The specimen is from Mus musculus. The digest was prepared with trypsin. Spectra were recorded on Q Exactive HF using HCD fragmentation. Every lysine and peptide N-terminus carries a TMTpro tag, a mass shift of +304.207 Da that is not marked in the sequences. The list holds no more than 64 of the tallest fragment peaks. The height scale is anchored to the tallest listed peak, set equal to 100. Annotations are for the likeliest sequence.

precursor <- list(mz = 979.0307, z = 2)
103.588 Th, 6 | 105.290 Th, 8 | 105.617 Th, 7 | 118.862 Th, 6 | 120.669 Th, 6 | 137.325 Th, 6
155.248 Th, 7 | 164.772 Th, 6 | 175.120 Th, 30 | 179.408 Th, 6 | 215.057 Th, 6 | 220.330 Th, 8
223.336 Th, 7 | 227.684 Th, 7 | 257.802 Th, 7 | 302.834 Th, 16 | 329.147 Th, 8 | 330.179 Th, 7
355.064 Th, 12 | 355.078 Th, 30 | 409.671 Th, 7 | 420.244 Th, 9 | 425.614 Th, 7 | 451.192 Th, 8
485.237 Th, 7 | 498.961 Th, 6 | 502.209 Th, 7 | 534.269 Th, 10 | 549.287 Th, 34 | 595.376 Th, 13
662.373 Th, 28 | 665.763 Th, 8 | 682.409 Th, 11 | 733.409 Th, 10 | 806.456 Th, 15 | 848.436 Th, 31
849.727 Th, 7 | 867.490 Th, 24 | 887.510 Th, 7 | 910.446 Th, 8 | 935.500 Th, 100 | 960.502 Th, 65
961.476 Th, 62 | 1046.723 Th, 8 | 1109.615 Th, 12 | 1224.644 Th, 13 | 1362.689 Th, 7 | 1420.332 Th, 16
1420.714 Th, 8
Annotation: 420.244 = b1, 549.287 = b2, 595.376 = y3, 662.373 = b3, 682.409 = y4, 733.409 = b4, 848.436 = b5, 867.490 = y6, 1109.615 = y8, 1224.644 = y9, 1362.689 = b10
Peptide: DELADEIANSSGK
How sure: 0.99
PTMs: only the fixed ones | Molecular formula: C70[13C]14H139N17[15N]4O31 | Calculated monoisotopic mass: 1956.0297 Da | Precursor mass error: +8.8 ppm | Intensity explained: 26% | Backbone bonds with an ion: 8 of 12 | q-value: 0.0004 | Source protein: Myosin-9 (Myh9, Q8VDD5) | Protein positions: 1704-1716 | Neutral mass: 1956.047 Da